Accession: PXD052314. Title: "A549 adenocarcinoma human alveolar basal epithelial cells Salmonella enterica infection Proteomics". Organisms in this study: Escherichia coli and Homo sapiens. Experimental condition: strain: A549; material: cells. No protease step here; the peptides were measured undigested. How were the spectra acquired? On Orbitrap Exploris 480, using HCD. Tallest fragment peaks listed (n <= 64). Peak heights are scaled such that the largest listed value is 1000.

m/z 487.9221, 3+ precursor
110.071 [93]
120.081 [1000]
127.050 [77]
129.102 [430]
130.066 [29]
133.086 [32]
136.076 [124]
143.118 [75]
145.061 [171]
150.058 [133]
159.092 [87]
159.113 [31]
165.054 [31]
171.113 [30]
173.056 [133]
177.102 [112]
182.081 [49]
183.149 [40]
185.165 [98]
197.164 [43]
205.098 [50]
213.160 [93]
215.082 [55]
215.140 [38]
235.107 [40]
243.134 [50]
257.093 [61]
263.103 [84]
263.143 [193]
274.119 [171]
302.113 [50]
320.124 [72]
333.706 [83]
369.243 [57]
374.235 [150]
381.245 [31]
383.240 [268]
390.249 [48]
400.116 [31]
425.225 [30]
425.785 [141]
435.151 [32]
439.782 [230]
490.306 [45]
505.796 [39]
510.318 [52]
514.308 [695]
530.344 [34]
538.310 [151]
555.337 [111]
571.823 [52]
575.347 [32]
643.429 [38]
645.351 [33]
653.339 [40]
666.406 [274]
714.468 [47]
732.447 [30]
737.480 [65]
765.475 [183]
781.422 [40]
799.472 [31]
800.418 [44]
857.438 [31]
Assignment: DGFDPRGNIKVLM
Confidence in the match: firm, 99%
Competing matches: none
PTMs: none
Formula: C64H104N18O19S
Cleavages seen: 6 of 12
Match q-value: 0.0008
Protein's organism: Homo sapiens
Measured neutral mass: 1460.744 Da
Residues the ladder does not order: D1-G2, P5-I9, K10-V11
Fragment assignments:
120.081 → immonium F
145.061 → a(2)
150.058 → y(1)
173.056 → b(2)
263.143 → y(2)
302.113 → b(3)-H2O
320.124 → b(3)
425.225 → internal PRGN
435.151 → b(4)
490.306 → y(4)
505.796 → y(9)-NH3++
514.308 → y(9)++
538.310 → internal PRGNI
571.823 → y(10)++
645.351 → y(11)++
666.406 → internal PRGNIK